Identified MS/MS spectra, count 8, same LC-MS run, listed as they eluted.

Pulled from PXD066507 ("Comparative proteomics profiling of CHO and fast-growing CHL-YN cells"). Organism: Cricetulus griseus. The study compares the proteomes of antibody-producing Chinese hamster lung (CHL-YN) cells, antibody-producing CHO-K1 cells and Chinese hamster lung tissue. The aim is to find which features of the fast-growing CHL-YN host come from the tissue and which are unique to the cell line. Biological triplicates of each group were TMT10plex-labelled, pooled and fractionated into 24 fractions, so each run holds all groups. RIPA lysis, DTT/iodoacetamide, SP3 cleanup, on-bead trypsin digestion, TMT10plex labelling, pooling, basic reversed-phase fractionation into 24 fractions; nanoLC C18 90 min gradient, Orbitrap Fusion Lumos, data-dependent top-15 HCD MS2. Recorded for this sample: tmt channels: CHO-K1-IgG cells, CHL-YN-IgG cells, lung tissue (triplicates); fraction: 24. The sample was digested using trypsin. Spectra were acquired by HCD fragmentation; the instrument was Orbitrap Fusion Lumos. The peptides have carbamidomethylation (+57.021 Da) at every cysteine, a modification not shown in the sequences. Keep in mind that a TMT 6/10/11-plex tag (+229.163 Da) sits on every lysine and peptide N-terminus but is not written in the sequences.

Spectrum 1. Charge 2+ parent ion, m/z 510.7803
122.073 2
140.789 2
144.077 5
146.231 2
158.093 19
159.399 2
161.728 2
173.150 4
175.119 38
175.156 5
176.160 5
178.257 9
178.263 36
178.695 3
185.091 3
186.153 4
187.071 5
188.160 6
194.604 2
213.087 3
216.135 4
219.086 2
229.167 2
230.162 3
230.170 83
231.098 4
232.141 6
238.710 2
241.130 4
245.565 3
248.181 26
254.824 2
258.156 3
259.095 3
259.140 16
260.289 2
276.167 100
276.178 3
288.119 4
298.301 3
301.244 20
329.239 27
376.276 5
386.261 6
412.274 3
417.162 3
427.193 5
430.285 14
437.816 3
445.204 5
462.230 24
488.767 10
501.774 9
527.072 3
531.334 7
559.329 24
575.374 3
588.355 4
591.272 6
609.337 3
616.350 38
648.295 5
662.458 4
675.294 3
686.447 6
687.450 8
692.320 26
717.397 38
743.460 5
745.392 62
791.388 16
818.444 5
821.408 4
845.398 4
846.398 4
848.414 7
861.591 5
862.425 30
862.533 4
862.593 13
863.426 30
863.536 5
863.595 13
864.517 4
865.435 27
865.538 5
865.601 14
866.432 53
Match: VTEGETR
How sure: confident, 99%
Identified fragments: 158.093: y1-NH3, 175.119: y1, 187.071: internal-EG, 213.087: internal-TE-H2O, 230.170: cleaved tag, 231.098: internal-TE, 258.156: y2-H2O, 259.140: y2-NH3, 276.167: y2, 288.119: internal-TEG, 301.244: a1, 329.239: b1, 412.274: b2-H2O, 417.162: internal-TEGE, 430.285: b2, 445.204: y4-NH3, 462.230: y4, 501.774: precursor-H2O 2+, 531.334: a3, 559.329: b3, 588.355: a4, 591.272: y5, 616.350: b4, 675.294: y6-NH3, 692.320: y6, 717.397: a5, 745.392: b5

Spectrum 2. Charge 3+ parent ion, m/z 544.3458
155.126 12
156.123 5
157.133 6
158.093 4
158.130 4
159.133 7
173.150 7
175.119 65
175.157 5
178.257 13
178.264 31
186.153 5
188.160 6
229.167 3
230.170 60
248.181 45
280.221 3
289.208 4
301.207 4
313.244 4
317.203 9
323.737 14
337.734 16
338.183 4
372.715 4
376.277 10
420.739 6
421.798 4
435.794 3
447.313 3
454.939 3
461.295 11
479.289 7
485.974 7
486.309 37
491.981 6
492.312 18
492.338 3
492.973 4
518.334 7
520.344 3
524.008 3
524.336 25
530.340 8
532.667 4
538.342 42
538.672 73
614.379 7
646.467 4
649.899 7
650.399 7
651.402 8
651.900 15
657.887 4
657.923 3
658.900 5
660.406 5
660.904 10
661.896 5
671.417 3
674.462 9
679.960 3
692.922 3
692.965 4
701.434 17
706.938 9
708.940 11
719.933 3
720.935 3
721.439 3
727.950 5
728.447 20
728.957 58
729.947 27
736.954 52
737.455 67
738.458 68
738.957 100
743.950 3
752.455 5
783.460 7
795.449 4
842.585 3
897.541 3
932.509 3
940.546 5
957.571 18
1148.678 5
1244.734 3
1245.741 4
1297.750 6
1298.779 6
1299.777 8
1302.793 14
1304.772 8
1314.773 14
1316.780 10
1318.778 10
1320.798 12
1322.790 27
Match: SKPVNKDR
How sure: fairly confident, 95%
Identified fragments: 158.093: y1-NH3, 175.119: y1, 230.170: cleaved tag, 289.208: a1, 317.203: b1, 337.734: b2 2+, 372.715: y4-NH3 2+, 435.794: b4 2+, 479.289: y6 2+, 538.342: precursor-H2O 3+, 538.672: precursor-NH3 3+, 646.467: a2, 657.923: y7 2+, 674.462: b2, 728.957: b7 2+, 783.460: internal-PVNKD, 940.546: y6-NH3, 957.571: y6

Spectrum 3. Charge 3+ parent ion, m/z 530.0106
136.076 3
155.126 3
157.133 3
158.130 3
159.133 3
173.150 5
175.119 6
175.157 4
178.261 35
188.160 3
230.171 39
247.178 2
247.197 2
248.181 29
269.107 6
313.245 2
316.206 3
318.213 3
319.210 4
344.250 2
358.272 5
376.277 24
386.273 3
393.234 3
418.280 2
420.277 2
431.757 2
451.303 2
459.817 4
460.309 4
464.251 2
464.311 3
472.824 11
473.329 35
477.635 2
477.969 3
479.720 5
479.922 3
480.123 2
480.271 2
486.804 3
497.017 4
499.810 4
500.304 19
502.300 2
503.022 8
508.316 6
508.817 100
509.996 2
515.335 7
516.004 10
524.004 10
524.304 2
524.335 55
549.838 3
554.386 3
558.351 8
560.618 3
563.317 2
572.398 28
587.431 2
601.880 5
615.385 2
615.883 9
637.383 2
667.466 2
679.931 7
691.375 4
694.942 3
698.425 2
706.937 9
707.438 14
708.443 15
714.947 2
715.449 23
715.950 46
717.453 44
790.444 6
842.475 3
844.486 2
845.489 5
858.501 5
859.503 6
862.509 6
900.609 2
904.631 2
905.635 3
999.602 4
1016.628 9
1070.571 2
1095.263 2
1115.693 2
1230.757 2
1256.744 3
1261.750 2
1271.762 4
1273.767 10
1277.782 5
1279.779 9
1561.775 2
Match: RKGTDVPK
How sure: confident, 98%
Identified fragments: 230.171: cleaved tag, 376.277: y1, 386.273: b1, 451.303: b4 2+, 473.329: y2, 499.810: b5-H2O 2+, 500.304: b5-NH3 2+, 508.817: b5 2+, 524.004: precursor-H2O 3+, 524.335: precursor-NH3 3+, 549.838: b6-NH3 2+, 554.386: y3-H2O, 558.351: b6 2+, 572.398: y3, 601.880: y7 2+, 845.489: y6, 999.602: b5-NH3, 1016.628: b5, 1115.693: b6

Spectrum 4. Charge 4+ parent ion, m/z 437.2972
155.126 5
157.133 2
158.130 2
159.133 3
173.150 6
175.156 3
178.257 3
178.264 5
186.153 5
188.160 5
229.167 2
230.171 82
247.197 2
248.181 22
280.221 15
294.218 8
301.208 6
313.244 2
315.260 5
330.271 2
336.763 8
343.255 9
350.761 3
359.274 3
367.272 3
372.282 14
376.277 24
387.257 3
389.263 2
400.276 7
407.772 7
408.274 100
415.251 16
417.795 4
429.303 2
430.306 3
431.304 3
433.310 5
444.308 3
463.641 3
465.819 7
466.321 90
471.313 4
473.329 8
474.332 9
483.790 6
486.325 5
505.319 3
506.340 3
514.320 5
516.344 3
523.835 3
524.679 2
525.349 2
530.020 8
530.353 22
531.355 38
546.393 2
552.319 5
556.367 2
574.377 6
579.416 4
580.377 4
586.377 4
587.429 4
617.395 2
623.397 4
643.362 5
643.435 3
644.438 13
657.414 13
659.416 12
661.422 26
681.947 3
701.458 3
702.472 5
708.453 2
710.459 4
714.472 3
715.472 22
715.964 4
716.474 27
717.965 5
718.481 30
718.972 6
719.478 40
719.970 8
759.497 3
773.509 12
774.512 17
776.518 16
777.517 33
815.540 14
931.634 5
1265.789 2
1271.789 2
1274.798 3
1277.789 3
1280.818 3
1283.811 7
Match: KLDPTKK
How sure: confident, 98%
Identified fragments: 230.171: cleaved tag, 294.218: b1 2+, 350.761: b2 2+, 367.272: y2 2+, 376.277: y1, 387.257: y6 3+, 408.274: b3 2+, 417.795: y3 2+, 466.321: y4 2+, 523.835: y5 2+, 556.367: internal-PTK, 580.377: y6 2+, 587.429: b1, 815.540: b3, 931.634: y4

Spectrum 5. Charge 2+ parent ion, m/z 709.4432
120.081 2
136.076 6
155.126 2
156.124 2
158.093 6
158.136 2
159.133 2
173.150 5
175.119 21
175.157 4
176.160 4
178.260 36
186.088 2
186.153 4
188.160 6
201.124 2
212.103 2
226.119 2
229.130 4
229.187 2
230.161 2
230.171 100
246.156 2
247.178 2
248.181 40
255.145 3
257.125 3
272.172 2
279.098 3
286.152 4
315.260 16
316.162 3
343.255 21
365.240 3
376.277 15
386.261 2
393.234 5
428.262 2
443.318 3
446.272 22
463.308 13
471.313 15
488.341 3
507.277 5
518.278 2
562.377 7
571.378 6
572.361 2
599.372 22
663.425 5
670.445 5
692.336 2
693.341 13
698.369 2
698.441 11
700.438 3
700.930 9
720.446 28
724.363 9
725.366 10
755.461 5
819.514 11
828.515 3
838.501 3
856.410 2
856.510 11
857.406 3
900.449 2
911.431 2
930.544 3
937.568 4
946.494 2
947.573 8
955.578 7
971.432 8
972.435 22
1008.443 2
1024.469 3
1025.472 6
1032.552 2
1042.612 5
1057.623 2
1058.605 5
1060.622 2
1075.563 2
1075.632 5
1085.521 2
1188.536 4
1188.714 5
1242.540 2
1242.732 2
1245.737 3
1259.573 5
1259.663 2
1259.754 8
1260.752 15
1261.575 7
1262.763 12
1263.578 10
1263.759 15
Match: LQQVGTVSK
How sure: confident, 99%
Identified fragments: 230.171: cleaved tag, 315.260: a1, 343.255: b1, 376.277: y1, 443.318: a2, 463.308: y2, 471.313: b2, 562.377: y3, 571.378: a3, 599.372: b3, 663.425: y4, 670.445: a4, 698.441: b4, 700.438: precursor-H2O 2+, 700.930: precursor-NH3 2+, 720.446: y5, 755.461: b5, 819.514: y6, 828.515: a6, 838.501: b6-H2O, 856.510: b6, 930.544: y7-NH3, 937.568: b7-H2O, 947.573: y7, 955.578: b7, 1042.612: b8, 1057.623: y8-H2O, 1058.605: y8-NH3, 1075.632: y8
Probable co-eluting peptide: YNADYDLSAR, charge 2, m/z 708.85; its peaks: 175.119: y1, 246.156: y2, 446.272: y4, 507.277: b2, 693.341: b4, 724.363: y6, 856.410: b5, 971.432: b6, 1024.469: y9

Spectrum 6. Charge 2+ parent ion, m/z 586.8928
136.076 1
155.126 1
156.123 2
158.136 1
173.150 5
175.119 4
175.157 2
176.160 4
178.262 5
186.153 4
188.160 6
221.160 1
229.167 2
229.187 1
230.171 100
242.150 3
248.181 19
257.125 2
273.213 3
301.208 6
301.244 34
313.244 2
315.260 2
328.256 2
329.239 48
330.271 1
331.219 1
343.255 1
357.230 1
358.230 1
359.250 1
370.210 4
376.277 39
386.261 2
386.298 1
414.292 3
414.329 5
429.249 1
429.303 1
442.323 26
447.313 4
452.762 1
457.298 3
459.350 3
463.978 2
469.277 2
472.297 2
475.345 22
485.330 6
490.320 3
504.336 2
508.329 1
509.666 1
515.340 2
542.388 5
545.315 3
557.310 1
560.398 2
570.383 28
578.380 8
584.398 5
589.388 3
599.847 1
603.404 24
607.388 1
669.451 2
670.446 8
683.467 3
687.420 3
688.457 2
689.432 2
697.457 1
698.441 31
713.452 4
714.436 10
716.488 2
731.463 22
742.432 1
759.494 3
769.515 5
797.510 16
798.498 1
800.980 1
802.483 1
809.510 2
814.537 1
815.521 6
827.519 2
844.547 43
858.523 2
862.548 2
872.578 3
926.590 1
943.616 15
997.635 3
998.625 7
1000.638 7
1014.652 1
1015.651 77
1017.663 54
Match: AIAVVNK
How sure: fairly confident, 90%
Identified fragments: 230.171: cleaved tag, 273.213: a1, 301.208: b1, 359.250: y1-NH3, 376.277: y1, 386.298: a2, 414.292: b2, 485.330: b3, 490.320: y2, 578.380: precursor-NH3 2+, 584.398: b4, 589.388: y3, 670.446: y4-H2O, 683.467: b5, 688.457: y4, 759.494: y5, 769.515: a6, 797.510: b6, 872.578: y6

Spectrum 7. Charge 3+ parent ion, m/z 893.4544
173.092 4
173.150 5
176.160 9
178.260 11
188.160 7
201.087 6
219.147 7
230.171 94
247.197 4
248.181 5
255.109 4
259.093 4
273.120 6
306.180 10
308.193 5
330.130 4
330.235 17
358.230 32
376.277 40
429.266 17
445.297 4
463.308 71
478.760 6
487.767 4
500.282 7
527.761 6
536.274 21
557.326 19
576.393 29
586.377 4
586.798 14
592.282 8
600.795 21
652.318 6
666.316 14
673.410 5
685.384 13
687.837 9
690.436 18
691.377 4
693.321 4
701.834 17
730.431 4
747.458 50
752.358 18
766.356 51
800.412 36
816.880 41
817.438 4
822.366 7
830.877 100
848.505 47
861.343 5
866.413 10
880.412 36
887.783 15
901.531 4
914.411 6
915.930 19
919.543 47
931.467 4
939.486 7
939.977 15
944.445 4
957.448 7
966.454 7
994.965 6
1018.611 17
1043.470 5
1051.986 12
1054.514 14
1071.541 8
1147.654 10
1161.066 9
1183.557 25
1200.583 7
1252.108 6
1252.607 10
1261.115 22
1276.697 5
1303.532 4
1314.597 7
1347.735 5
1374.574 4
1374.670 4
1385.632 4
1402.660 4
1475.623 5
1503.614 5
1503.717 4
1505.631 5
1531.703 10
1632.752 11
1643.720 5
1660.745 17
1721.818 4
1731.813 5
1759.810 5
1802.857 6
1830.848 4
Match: QAQQDRDEMAEEVATGNLSK
How sure: confident, 99%
Identified fragments: 173.092: internal-AT, 201.087: internal-AE, 230.171: cleaved tag, 255.109: internal-TGN-H2O, 259.093: internal-EE, 273.120: internal-TGN, 330.130: internal-AEE, 330.235: a1, 358.230: b1, 376.277: y1, 429.266: b2, 445.297: y2-H2O, 463.308: y2, 478.760: b6 2+, 527.761: b7-NH3 2+, 536.274: b7 2+, 557.326: b3, 576.393: y3, 592.282: b8-NH3 2+, 600.795: b8 2+, 666.316: b9 2+, 673.410: y4-NH3, 685.384: b4, 690.436: y4, 693.321: b10-NH3 2+, 701.834: b10 2+, 730.431: y5-NH3, 747.458: y5, 766.356: b11 2+, 800.412: b5, 822.366: b12-NH3 2+, 830.877: b12 2+, 848.505: y6, 880.412: b13 2+, 887.783: precursor-NH3 3+, 901.531: y7-H2O, 915.930: b14 2+, 919.543: y7, 931.467: y15-NH3 2+, 939.486: b6-NH3, 939.977: y15 2+, 957.448: b15-H2O 2+, 966.454: b15 2+, 994.965: b16 2+, 1018.611: y8, 1043.470: b17-NH3 2+, 1051.986: b17 2+, 1054.514: b7-NH3, 1071.541: b7, 1147.654: y9, 1161.066: y19 2+, 1183.557: b8-NH3, 1200.583: b8, 1276.697: y10, 1314.597: b9-NH3, 1347.735: y11, 1374.670: a10, 1385.632: b10-NH3, 1402.660: b10, 1503.717: a11, 1531.703: b11, 1632.752: a12, 1643.720: b12-NH3, 1660.745: b12, 1731.813: a13, 1759.810: b13, 1802.857: a14, 1830.848: b14

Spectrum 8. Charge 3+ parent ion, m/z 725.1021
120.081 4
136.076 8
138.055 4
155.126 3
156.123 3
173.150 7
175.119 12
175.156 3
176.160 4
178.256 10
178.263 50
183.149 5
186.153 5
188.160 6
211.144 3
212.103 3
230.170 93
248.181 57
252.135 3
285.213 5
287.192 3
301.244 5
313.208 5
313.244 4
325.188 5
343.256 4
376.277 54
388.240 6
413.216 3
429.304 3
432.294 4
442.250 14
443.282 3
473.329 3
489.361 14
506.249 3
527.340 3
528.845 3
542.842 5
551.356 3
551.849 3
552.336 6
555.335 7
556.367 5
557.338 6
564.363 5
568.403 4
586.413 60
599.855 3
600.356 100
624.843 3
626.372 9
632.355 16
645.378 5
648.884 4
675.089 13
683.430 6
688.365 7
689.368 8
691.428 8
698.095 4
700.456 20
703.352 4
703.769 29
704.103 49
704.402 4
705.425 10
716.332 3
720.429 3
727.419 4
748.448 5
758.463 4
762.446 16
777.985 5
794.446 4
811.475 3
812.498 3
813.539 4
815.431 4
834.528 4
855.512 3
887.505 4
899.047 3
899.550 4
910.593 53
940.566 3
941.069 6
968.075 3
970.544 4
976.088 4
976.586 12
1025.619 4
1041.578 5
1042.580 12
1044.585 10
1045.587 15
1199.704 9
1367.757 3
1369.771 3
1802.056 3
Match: M[+15.9949]EIATKDPLNPIK
How sure: confident, 99%
Identified fragments: 230.170: cleaved tag, 325.188: internal-PLN, 376.277: y1, 442.250: b2-CH4SO, 489.361: y2, 506.249: b2, 555.335: b3-CH4SO, 568.403: y3-H2O, 586.413: y3, 626.372: b4-CH4SO, 632.355: b7 2+, 645.378: internal-ATKD, 683.430: y4-NH3, 700.456: y4, 703.769: precursor-CH4SO 3+, 704.103: precursor-CH4SO 3+ 13C, 727.419: b5-CH4SO, 777.985: y10 2+, 794.446: b10 2+, 813.539: y5, 834.528: y11 2+, 899.047: y12 2+, 899.550: y12 2+ 13C, 910.593: y6, 1025.619: y7, 1199.704: b7-CH4SO